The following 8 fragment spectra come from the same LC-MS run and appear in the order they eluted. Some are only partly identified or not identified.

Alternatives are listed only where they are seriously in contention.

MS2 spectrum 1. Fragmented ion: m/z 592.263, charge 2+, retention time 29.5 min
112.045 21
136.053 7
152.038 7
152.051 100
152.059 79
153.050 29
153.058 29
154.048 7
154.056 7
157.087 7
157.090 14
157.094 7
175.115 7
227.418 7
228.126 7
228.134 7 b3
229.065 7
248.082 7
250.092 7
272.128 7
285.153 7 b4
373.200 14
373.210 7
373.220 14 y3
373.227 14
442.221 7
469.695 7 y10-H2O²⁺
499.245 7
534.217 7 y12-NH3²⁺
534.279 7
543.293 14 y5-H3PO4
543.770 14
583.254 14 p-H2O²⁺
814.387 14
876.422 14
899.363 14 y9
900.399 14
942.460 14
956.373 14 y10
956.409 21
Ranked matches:
1) VGAGGGGSTS(+79.97)PTR [moderate]
2) VGAGGGGST(+79.97)SPTR [very low]
Protein: Flagellar associated protein (CHLRE_12g536600v5, A0A2K3D574); Protein's organism: Chlamydomonas reinhardtii

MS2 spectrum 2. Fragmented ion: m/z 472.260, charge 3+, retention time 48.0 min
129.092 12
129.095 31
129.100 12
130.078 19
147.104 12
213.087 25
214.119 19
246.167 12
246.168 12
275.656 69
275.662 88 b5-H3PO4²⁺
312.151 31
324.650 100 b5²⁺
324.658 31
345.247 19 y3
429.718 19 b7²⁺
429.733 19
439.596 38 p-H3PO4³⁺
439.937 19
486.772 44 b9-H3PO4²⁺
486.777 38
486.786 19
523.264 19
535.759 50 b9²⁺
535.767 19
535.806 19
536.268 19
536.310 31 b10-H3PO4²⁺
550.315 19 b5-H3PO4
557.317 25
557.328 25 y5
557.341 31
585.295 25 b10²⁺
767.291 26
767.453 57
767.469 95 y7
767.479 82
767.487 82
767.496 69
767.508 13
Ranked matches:
1) RGPRT(+79.97)PLPDVVK [high]
Mods: phosphorylation on T5; Calculated monoisotopic mass: 1413.7493 Da; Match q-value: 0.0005; Protein: 40S ribosomal protein S3 (CHLRE_02g102250v5, A0A2K3E2C7); Protein's organism: Chlamydomonas reinhardtii

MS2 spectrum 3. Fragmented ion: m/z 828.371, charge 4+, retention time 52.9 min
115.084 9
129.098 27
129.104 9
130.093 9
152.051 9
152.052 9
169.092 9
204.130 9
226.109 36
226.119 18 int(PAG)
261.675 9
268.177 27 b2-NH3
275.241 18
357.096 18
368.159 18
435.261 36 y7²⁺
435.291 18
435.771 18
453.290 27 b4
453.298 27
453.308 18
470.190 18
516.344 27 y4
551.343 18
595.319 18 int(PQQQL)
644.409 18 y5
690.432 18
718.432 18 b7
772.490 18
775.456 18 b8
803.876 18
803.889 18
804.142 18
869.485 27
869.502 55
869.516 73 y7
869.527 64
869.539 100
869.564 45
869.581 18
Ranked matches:
1) KRPAPPAGS(+79.97)DDDDGDLS(+79.97)DDDELPQQQLKK [low]

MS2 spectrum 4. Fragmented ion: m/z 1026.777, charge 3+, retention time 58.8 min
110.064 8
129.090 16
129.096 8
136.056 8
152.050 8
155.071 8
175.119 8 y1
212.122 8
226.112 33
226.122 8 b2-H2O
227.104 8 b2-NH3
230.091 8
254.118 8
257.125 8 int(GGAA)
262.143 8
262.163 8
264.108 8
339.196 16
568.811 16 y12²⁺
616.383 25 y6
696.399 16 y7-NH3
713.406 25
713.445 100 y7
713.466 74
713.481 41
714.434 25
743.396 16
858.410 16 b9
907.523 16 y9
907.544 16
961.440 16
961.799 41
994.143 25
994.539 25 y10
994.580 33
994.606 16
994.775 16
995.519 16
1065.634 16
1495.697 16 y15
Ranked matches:
1) DKGGAAKDDES(+79.97)S(+79.97)YVEDDAASGHPGALLSR [low]
2) DKGGAAKDDESS(+79.97)Y(+79.97)VEDDAASGHPGALLSR [very low]
3) DKGGAAKDDES(+79.97)SY(+79.97)VEDDAASGHPGALLSR [very low]
Protein: Uncharacterized protein (CHLRE_06g300550v5, A0A2K3DQY7); Protein's organism: Chlamydomonas reinhardtii

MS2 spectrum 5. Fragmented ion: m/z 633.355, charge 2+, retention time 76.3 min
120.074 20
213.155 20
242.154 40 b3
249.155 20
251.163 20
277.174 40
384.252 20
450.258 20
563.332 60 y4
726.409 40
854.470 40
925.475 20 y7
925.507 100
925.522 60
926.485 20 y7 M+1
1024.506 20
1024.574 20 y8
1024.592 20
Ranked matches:
1) LGAVAQYLFQR [high]
Mods: none; Calculated monoisotopic mass: 1264.6928 Da; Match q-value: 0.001; Protein: Fatty acid photodecarboxylase, chloroplastic (FAP, A8JHB7); Protein's organism: Chlamydomonas reinhardtii

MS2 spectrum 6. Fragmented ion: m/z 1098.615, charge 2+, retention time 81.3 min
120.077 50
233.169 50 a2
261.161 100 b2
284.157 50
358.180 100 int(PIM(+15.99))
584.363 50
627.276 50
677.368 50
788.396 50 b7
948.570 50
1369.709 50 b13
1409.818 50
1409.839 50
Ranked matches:
1) FLVENGQPVTVGQPIM(+15.99)IIKP [low]

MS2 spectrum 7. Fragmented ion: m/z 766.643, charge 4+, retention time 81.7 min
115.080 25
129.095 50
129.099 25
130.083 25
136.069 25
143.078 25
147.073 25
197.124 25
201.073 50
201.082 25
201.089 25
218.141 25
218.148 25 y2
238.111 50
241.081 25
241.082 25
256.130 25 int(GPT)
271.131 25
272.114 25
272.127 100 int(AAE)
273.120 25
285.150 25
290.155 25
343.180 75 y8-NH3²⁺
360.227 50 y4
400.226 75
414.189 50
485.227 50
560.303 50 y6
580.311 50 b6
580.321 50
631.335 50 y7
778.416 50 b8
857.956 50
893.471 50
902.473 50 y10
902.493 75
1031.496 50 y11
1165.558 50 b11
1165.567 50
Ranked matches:
1) KPEPAGPTEEEIAAAEAAAKAEAEAAEAAAAK [high]
Mods: none; Calculated monoisotopic mass: 3062.5044 Da; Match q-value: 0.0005; Protein: NAD(P)-binding domain-containing protein (CHLRE_06g269050v5, A0A2K3DN68); Protein's organism: Chlamydomonas reinhardtii

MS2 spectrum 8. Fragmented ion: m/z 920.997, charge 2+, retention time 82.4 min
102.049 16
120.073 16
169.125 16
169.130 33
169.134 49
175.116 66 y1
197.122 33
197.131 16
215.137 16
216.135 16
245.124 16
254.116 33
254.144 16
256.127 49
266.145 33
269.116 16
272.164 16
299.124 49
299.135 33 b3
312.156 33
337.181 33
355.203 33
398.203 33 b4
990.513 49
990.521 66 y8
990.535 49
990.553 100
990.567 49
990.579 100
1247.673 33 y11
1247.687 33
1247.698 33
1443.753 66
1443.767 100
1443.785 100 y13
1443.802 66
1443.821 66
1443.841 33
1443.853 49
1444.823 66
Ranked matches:
1) NSPVPVGTVPIYEALER [high]
Mods: none; Calculated monoisotopic mass: 1839.9731 Da; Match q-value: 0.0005; Protein: Uncharacterized protein (CHLRE_05g240850v5, A8J841); Protein's organism: Chlamydomonas reinhardtii

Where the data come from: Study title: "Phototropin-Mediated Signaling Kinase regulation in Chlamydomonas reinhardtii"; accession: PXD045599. Source species: Chlamydomonas reinhardtii. Digestion: trypsin. Recorded on TripleTOF 5600.